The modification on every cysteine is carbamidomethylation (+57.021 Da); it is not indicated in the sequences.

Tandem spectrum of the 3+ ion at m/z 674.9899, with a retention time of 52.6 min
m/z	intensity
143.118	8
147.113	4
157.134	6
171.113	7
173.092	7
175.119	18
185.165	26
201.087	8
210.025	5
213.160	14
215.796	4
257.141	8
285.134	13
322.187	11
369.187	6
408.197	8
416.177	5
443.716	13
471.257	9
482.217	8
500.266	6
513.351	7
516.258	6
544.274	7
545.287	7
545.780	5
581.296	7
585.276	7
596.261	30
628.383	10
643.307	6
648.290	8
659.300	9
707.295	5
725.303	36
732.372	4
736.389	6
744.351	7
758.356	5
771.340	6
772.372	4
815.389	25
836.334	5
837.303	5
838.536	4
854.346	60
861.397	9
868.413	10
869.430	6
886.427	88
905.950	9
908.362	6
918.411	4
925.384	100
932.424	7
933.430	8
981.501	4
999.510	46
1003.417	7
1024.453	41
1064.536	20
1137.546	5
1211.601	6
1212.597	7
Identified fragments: 925.384 = y7, 886.427 = b10, 854.346 = y6, 999.510 = b11, 1024.453 = y8, 725.303 = y5, 596.261 = y4, 185.165 = internal IV-CO, 815.389 = b9, 175.119 = y1, 213.160 = internal IV, 443.716 = b10++, 322.187 = y2, 868.413 = b10-H2O, 471.257 = b5, 201.087 = internal AE, 482.217 = y3, 408.197 = b9++, 143.118 = internal AV-CO, 744.351 = b8, 171.113 = internal AV, 173.092 = internal TA, 643.307 = b7, 908.362 = y7-NH3, 836.334 = y6-H2O, 1137.546 = y9, 416.177 = internal DKGD, 981.501 = b11-H2O
Best hit: GAVDKGDTAAIVAEQ[Deamidated]NCFR [near certain]
Formula: C84H135N25O31S | Mass error: +0.1 ppm | Cleavages seen: 13 of 18 | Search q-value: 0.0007 | Residues whose order the peaks leave open: G1-K5, G6-D7

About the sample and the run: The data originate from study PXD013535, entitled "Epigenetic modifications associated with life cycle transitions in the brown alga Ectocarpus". The biological material was derived from Ectocarpus siliculosus. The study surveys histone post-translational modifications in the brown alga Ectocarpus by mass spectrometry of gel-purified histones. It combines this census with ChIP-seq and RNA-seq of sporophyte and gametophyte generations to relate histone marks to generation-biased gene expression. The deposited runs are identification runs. Sample details: strain: Ec32; material: histones from isolated nuclei; extract: acid-extracted histones, SDS-PAGE gel band, protease digest. Digested with trypsin. Spectra were recorded on Q Exactive HF-X using HCD fragmentation.